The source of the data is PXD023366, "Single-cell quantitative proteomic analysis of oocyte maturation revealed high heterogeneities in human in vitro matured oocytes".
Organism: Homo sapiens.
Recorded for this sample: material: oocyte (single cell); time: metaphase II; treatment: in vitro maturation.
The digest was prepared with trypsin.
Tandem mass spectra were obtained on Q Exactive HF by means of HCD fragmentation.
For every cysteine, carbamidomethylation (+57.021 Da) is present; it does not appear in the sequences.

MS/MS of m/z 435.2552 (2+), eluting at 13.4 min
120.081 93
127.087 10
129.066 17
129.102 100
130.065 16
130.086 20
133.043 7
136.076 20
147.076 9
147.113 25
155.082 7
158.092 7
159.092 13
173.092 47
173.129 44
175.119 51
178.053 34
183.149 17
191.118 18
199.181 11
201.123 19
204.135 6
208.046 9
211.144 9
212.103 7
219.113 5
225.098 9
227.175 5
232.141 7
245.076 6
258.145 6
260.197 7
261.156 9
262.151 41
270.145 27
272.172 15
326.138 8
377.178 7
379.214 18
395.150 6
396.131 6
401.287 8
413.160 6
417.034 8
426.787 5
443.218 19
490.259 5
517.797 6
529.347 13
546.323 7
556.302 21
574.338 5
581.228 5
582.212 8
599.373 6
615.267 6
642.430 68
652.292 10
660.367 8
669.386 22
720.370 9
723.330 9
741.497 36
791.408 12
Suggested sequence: SLLIMHR, 90%
Modified residues: none | Mass error: +0.6 ppm | Matched intensity: 19% | Bonds covered: 4 of 6 | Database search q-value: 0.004 | Protein match: Amidophosphoribosyltransferase (PPAT, Q06203) | Species: Homo sapiens | Neutral mass: 868.496 Da | Specificity: one end was not made by the enzyme | Residues whose order the peaks leave open: S1-L2, M5-H6
Assigned peaks: 175.119: y1 | 443.218: y3 | 556.302: y4 | 669.386: y5 | 201.123: b2 | 158.092: y1-NH3 | 270.145: y4-NH3(2+) | 173.129: a2